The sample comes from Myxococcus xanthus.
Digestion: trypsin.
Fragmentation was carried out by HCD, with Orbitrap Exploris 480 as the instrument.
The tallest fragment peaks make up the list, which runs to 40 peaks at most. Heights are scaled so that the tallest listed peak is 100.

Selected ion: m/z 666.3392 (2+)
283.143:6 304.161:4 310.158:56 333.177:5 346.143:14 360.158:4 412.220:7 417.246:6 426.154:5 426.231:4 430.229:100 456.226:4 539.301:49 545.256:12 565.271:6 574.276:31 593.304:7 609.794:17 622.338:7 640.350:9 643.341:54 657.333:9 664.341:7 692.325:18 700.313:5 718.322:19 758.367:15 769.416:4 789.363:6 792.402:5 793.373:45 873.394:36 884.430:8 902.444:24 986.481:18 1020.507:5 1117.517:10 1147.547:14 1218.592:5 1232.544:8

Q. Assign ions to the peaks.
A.
  333.18 y3+
  360.16 FDP internal
  412.22 y4-H2O+
  430.23 y4+
  456.23 K[Biotin]T internal
  539.30 b3+
  545.26 y5+
  565.27 y8-H2O++
  574.28 y8++
  609.79 y9++
  622.34 b4-H2O+
  640.35 b4+
  657.33 parent-H2O++
  692.33 y6+
  718.32 K[Biotin]TFD internal
  793.37 y7+
  884.43 b6-H2O+
  902.44 b6+
  1147.55 y8+
  1218.59 y9+

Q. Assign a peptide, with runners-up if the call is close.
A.
1. LAK[Biotin]TFDPEGK (confidence 0.90)